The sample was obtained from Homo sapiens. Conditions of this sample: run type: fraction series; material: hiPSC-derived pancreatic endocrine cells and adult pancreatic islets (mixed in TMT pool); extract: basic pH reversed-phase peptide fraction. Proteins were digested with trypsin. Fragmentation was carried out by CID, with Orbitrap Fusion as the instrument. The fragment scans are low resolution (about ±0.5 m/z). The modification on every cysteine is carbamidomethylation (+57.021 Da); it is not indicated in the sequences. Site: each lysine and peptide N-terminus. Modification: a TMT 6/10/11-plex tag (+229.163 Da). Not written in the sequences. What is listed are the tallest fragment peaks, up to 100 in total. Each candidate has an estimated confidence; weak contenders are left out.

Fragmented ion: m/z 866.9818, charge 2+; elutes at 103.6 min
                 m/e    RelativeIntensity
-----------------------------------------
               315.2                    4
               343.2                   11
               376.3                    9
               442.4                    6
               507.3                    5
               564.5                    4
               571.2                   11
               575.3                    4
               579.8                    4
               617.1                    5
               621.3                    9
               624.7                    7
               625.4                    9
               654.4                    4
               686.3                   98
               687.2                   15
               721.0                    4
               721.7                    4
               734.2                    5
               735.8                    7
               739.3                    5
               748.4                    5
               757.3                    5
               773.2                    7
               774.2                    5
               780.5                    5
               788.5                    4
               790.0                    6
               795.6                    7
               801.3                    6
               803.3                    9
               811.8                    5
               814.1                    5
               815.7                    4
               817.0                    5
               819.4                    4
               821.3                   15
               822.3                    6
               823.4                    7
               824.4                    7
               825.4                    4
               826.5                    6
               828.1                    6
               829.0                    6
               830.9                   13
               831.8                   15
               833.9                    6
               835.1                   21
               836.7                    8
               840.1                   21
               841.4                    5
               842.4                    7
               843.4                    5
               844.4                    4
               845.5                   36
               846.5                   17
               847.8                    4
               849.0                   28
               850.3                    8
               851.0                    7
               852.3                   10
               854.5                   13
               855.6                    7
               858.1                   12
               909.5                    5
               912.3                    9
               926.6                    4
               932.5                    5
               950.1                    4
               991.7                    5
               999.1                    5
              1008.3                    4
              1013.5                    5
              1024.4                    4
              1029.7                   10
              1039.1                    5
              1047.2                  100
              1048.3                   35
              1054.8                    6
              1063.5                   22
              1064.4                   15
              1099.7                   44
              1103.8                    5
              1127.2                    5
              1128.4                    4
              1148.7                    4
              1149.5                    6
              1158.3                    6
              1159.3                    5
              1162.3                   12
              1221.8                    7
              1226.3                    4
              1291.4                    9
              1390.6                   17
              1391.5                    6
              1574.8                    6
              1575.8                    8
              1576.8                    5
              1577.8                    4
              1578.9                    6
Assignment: IVEDPESLNMK
Confidence: 99%
Monoisotopic mass: 1731.9483 Da | Protein match: FAST kinase domain-containing protein 2, mitochondrial (FASTKD2, Q9NYY8) | Organism: Homo sapiens | Observed mass: 1731.949 Da
Assignments: a1 = 315.2; b1 = 343.2; y1 = 376.3; b2 = 442.4; y2 = 507.3; b3 = 571.2; y3 = 621.3; b4 = 686.3; b4 iso1 = 687.2; y4 = 734.2; y5-H2O = 803.3; y5 = 821.3; y5 iso1 = 822.3; precursor-H2O++ = 858.1; b6 = 912.3; y6-H2O = 932.5; y7 = 1047.2; y7 iso1 = 1048.3; y8 = 1162.3; y9 = 1291.4; y10 = 1390.6; y10 iso1 = 1391.5